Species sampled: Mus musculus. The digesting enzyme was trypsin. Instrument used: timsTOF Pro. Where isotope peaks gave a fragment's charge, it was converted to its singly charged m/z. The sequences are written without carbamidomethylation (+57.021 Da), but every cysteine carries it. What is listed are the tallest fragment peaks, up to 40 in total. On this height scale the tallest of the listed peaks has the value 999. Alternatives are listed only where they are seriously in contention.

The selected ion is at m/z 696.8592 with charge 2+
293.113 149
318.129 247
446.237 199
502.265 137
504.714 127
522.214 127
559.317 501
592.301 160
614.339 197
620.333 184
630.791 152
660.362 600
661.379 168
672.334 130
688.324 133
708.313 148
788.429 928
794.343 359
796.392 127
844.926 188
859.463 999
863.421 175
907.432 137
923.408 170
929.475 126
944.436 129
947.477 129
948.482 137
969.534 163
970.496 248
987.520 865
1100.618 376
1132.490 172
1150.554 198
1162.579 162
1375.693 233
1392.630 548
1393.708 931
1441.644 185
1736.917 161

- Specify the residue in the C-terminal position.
  Arginine, written R.

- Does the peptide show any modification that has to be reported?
  No, none.

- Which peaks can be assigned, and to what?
  446.237	y4
559.317	y5
660.362	y6
788.429	y7
859.463	y8
987.520	y9
1100.618	y10
293.113	b2
947.477	b8
970.496	y9-NH3
929.475	b8-H2O
948.482	b8 isotope

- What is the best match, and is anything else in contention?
  YEIQAQTLVDGR 99%

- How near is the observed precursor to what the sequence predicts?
  Referenced to the computed m/z of 696.8595, the error is -0.5 ppm.

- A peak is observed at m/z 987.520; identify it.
  The peak at m/z 987.520 belongs to y9, i.e. the last 9 residues (QAQTLVDGR), charge 1+.

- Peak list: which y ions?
  y4, y5, y6, y7, y8, y9 and y10.

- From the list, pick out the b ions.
  b2 and b8.